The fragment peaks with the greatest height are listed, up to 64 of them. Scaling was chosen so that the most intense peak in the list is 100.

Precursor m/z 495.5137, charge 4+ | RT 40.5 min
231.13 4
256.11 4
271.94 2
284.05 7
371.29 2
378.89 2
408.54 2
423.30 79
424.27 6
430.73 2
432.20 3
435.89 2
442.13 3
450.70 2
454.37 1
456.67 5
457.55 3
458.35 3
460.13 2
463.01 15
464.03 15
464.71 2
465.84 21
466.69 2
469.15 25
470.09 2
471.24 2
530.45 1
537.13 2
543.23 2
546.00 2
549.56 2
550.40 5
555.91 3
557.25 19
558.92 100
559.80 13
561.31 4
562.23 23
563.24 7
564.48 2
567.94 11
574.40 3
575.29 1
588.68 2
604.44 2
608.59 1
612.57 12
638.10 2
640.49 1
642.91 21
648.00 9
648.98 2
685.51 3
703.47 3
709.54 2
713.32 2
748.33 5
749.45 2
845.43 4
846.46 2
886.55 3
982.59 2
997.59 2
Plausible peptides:
1. RITADQALKHPWVC[+57.0215]QR [very strong, 99%]
PTMs: carbamidomethylation on C14; Formula: C86H139N29O23S; Intensity explained: 59%; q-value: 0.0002; Observed mass: 1978.026 Da
Ion assignments:
y(6)++ 423.30
b(4) 442.13
y(3) 463.01
y(8)++ 555.91
b(5) 557.25
b(10)-H2O++ 558.92
y(4) 562.23
y(4) isotope 563.24
b(10)++ 567.94
y(9)++ 612.57
y(10)++ 648.00
b(12)++ 709.54
y(5) 748.33
y(5) isotope 749.45
y(6) 845.43
b(9) 997.59

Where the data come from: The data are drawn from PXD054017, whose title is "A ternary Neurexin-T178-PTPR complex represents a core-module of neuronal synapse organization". The study's record names Mus musculus and Rattus norvegicus. The sample: material: brain membrane fraction; treatment: affinity purification with anti-NRX1A; method: Orbitrap Elite, CID top10. Cleavage enzyme: trypsin. MS/MS fragmentation: CID. Expect fragment mass errors of up to 0.5 m/z.